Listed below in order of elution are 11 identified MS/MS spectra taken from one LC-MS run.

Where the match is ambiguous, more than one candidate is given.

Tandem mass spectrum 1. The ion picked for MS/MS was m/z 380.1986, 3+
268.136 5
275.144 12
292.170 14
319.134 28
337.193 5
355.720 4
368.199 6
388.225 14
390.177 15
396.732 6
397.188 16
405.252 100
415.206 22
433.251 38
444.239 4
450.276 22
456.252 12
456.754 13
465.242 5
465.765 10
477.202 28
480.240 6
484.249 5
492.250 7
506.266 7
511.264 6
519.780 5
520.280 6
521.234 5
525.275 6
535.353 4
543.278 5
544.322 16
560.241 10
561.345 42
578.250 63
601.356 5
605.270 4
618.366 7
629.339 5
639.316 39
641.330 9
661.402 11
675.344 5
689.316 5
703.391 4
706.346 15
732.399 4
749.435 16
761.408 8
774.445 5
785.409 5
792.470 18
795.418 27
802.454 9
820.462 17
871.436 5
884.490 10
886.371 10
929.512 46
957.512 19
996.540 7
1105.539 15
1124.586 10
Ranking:
  RYIKTSAHY | confident
Explained intensity: 55%
Measured neutral mass: 1137.574 Da
Matched peaks:
319.13 → y2
390.18 → y3
477.20 → y4
578.25 → y5
706.35 → y6
433.25 → b3
561.35 → b4
749.44 → b6
820.46 → b7
957.51 → b8
560.24 → y5-18
689.32 → y6-17
544.32 → b4-17
732.40 → b6-17
802.45 → b7-18
292.17 → a2
405.25 → a3
792.47 → a7
929.51 → a8

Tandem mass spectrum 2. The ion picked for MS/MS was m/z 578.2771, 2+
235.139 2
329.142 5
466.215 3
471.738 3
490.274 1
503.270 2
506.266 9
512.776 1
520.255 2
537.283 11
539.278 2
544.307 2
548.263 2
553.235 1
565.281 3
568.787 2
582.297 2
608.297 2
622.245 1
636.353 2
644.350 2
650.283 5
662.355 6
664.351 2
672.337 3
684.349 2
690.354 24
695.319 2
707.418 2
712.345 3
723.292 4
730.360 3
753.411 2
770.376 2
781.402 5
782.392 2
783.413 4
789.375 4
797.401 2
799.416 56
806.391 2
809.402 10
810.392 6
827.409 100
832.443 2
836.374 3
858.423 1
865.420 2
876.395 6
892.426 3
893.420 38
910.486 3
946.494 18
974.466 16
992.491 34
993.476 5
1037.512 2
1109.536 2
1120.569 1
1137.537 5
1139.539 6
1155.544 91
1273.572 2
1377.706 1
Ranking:
  YVSRPSHFY | confident
Explained intensity: 80%
Measured neutral mass: 1154.540 Da
Matched peaks:
329.14 → y2
466.22 → y3
553.24 → y4
650.28 → y5
806.39 → y6
893.42 → y7
992.49 → y8
506.27 → b4
690.35 → b6
827.41 → b7
974.47 → b8
789.38 → y6-17
876.40 → y7-17
672.34 → b6-18
809.40 → b7-18
810.39 → b7-17
235.14 → a2
662.36 → a6
799.42 → a7
946.49 → a8
1155.54 → precursor

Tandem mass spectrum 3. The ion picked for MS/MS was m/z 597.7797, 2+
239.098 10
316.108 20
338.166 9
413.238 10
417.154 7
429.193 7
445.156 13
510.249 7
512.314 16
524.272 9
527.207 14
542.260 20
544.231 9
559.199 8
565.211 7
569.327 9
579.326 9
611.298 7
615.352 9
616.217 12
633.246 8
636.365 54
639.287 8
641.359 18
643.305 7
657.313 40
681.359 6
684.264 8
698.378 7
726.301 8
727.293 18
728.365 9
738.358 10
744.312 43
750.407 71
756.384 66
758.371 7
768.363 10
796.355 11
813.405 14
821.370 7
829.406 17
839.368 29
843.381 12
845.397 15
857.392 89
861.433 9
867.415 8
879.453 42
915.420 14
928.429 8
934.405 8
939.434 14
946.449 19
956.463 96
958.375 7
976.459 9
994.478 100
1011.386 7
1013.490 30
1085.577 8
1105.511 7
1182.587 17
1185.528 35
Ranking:
  AEDENGKIVGY | confident
Explained intensity: 58%
Measured neutral mass: 1193.545 Da
Matched peaks:
239.10 → y2
338.17 → y3
636.37 → y6
750.41 → y7
879.45 → y8
994.48 → y9
316.11 → b3
445.16 → b4
559.20 → b5
616.22 → b6
744.31 → b7
857.39 → b8
429.19 → b8^2
956.46 → b9
1013.49 → b10
861.43 → y8-18
976.46 → y9-18
1105.51 → y10-18
726.30 → b7-18
727.29 → b7-17
839.37 → b8-18
939.43 → b9-17
417.15 → a4
829.41 → a8

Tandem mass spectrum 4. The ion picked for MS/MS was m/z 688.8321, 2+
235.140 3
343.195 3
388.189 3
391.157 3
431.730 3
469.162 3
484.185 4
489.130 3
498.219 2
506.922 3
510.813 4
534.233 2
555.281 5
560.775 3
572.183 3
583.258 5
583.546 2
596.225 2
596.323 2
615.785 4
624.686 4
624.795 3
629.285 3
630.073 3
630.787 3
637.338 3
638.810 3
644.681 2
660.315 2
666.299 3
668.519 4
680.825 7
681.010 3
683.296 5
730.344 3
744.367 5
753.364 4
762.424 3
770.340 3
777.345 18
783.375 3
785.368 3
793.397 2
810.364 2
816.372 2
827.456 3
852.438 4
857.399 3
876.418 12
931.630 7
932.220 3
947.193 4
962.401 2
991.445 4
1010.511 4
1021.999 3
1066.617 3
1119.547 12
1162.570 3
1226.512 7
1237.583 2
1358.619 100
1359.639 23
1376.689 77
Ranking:
  QEKDVFERYY | probable
Explained intensity: 15%
Measured neutral mass: 1375.650 Da
Matched peaks:
777.35 → y5
991.45 → y7
1119.55 → y8
624.80 → y9^2
876.42 → b7
615.79 → y9-18^2
484.19 → b4-17
583.26 → b5-17
730.34 → b6-17

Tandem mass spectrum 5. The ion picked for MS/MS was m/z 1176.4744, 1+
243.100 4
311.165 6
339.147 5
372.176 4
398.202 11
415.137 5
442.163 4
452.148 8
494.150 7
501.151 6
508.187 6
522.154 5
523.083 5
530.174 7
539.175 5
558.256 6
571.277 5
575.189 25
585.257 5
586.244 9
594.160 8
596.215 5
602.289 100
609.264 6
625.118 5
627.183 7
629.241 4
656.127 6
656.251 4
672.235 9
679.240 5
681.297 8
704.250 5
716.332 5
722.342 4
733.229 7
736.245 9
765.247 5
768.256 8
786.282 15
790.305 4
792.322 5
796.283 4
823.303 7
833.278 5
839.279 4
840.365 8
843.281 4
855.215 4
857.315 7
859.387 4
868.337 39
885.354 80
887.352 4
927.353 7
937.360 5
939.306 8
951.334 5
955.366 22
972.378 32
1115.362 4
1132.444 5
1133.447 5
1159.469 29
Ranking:
  EEDSNPNVSW | confident
Explained intensity: 54%
Measured neutral mass: 1175.467 Da
Matched peaks:
602.29 → y5
716.33 → y6
575.19 → b5
672.24 → b6
786.28 → b7
885.35 → b8
972.38 → b9
585.26 → y5-17
768.26 → b7-18
868.34 → b8-17
955.37 → b9-17
311.17 → int PNV
398.20 → int PNVS

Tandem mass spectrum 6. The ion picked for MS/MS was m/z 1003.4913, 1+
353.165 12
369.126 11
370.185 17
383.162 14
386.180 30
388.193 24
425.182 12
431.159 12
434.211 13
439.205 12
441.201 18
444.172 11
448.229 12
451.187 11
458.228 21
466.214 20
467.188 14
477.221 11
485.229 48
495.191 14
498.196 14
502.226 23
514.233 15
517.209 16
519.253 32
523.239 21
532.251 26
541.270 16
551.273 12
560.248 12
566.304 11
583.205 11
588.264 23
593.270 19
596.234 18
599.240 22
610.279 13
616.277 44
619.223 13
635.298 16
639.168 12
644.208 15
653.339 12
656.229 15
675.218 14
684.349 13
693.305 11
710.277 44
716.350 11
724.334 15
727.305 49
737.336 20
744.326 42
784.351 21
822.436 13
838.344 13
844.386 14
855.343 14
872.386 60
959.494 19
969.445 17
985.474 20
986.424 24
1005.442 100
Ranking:
  AEANVMQQL | probable
  NDRMVQQL | unlikely
More than one peptide fits the precursor and some of the fragments.
Explained intensity: 28%
Measured neutral mass: 1002.484 Da
Matched peaks (first sequence):
519.25 → y4
485.23 → b5
616.28 → b6
744.33 → b7
872.39 → b8
502.23 → y4-17
599.24 → b6-17
727.31 → b7-17
855.34 → b8-17
844.39 → a8
985.47 → precursor-18

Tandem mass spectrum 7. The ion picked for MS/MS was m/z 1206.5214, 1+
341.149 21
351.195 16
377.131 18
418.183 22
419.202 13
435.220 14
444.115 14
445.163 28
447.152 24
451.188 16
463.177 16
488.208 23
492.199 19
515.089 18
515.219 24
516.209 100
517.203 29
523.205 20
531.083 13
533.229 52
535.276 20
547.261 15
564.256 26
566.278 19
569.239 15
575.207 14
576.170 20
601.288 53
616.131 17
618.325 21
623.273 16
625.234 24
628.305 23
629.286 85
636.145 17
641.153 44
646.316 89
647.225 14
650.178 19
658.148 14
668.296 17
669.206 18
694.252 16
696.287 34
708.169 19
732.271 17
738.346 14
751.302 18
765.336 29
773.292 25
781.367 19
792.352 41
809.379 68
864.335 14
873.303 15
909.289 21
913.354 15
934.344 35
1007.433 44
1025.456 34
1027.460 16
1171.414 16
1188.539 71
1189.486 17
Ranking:
  QEGFAIYSEY | probable
Explained intensity: 40%
Measured neutral mass: 1205.514 Da
Matched peaks:
533.23 → b5
646.32 → b6
809.38 → b7
1025.46 → b9
515.22 → b5-18
516.21 → b5-17
628.31 → b6-18
629.29 → b6-17
792.35 → b7-17
1007.43 → b9-18
618.33 → a6
1188.54 → precursor-18
1189.49 → precursor-17
435.22 → int AIYS

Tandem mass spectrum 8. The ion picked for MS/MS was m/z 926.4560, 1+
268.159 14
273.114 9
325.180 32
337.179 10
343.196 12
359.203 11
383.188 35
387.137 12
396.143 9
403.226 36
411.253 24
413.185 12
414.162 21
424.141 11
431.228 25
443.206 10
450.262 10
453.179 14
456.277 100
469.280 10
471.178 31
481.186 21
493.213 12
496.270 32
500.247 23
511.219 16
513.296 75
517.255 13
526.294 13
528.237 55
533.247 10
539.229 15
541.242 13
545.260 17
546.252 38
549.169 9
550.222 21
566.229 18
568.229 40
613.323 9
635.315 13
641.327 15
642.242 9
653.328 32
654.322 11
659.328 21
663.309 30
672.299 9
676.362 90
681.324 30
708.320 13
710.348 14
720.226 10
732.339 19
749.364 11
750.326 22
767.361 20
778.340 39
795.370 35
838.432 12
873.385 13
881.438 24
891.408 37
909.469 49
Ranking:
  SYYGPLNL | confident
Explained intensity: 48%
Measured neutral mass: 925.449 Da
Matched peaks:
456.28 → y4
513.30 → y5
676.36 → y6
414.16 → b3
471.18 → b4
568.23 → b5
681.32 → b6
795.37 → b7
496.27 → y5-17
659.33 → y6-17
453.18 → b4-18
550.22 → b5-18
663.31 → b6-18
778.34 → b7-17
653.33 → a6
767.36 → a7
268.16 → int GPL
325.18 → int PLN
431.23 → int YGPL
654.32 → a6 13C

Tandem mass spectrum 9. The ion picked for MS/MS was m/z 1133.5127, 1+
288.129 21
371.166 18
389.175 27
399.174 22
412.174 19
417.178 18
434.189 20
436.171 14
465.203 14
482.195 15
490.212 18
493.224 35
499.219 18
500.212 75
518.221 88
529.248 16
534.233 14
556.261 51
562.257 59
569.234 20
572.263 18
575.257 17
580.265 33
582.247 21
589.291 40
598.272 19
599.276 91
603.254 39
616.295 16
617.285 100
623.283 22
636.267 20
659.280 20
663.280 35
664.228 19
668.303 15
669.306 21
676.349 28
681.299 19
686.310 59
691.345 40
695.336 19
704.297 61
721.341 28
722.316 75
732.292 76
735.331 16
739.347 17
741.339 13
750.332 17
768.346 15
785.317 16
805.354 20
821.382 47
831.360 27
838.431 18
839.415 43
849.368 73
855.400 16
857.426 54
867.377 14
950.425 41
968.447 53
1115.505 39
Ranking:
  TWTEVSYTF | confident
Explained intensity: 41%
Measured neutral mass: 1132.505 Da
Matched peaks:
616.30 → y5
288.13 → b2
389.18 → b3
518.22 → b4
617.29 → b5
704.30 → b6
867.38 → b7
968.45 → b8
499.22 → y4-18
598.27 → y5-18
500.21 → b4-18
599.28 → b5-18
686.31 → b6-18
849.37 → b7-18
950.43 → b8-18
589.29 → a5
1115.51 → precursor-18
417.18 → int WTE

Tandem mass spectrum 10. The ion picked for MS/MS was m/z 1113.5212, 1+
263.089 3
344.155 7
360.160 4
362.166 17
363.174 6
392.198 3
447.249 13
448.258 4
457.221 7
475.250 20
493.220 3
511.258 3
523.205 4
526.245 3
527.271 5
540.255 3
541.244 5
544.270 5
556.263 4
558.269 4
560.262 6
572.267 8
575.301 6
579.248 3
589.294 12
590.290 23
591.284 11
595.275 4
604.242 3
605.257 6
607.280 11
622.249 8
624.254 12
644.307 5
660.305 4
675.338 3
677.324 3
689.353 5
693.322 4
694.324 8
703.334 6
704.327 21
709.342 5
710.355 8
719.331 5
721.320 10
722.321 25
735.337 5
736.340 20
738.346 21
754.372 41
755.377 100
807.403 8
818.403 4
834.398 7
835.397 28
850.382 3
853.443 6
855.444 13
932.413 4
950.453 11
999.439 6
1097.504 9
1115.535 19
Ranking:
  MEVPTYLNF | confident
Explained intensity: 18%
Measured neutral mass: 1112.514 Da
Matched peaks:
556.26 → y4
754.37 → y6
853.44 → y7
360.16 → b3
457.22 → b4
558.27 → b5
721.32 → b6
834.40 → b7
736.34 → y6-18
540.26 → b5-18
703.33 → b6-18
693.32 → a6

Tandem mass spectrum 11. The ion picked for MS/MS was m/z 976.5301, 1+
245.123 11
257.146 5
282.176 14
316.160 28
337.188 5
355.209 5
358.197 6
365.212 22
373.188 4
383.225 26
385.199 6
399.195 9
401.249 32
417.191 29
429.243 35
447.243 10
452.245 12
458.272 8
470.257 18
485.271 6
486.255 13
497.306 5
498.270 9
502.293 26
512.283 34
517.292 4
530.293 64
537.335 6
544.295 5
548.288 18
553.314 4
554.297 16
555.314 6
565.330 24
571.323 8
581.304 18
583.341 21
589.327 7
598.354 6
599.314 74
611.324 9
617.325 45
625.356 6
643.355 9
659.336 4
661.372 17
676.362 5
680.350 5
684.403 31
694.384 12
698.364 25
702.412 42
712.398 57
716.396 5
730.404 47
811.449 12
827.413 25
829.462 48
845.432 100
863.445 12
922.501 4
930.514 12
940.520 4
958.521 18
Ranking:
  FPALTSLDL | confident
Explained intensity: 71%
Measured neutral mass: 975.523 Da
Matched peaks:
447.24 → y4
548.29 → y5
661.37 → y6
829.46 → y8
245.12 → b2
316.16 → b3
429.24 → b4
530.29 → b5
617.33 → b6
730.40 → b7
845.43 → b8
643.36 → y6-18
811.45 → y8-18
512.28 → b5-18
599.31 → b6-18
712.40 → b7-18
827.41 → b8-18
401.25 → a4
502.29 → a5
589.33 → a6
702.41 → a7
958.52 → precursor-18
282.18 → int PAL
383.23 → int PALT
417.19 → int TSLD
470.26 → int PALTS
583.34 → int PALTSL

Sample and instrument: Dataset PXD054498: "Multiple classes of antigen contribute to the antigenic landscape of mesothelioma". Derived from Homo sapiens. No digest: the peptides were measured without adding a protease. MS/MS acquired on Bruker Daltonics timsTOF series.